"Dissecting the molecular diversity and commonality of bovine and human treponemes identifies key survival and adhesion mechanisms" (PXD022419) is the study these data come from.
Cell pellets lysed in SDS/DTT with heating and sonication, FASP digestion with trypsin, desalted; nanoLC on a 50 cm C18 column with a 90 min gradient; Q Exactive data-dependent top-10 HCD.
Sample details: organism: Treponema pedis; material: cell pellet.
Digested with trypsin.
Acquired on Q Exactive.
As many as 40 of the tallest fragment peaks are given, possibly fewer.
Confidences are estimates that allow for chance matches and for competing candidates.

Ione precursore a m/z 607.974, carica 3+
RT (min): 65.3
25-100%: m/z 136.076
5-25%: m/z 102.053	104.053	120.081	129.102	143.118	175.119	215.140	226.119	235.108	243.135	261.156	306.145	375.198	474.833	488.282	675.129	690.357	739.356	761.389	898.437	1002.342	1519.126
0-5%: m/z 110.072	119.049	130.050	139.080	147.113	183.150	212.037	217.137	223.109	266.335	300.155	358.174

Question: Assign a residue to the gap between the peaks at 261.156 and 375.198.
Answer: The difference is 114.042, which corresponds to asparagine (N), residue mass 114.043.

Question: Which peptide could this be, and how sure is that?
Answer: LEGAGLEEVYAAMLNNK
P(correct): 0.99

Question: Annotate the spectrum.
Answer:
147.113	y_1
261.156	y_2
375.198	y_3
488.282	y_4
690.357	y_6
761.389	y_7
243.135	b_2
300.155	b_3
898.437	b_9
129.102	y_1-H2O
358.174	y_3-NH3
215.140	a_2
235.108	YA internal
306.145	YAA internal
102.053	imm. E
104.053	imm. M
136.076	imm. Y

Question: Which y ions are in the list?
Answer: y1, y2, y3, y4, y6 and y7.

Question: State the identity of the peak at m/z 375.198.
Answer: Peak m/z 375.198 -> y_3: the last 3 residues (NNK), charge 1+.

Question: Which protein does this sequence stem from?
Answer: PASTA domain containing protein (TPE_2737, S6A9A0, Treponema pedis), residues 196 to 212.

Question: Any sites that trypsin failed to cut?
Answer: None.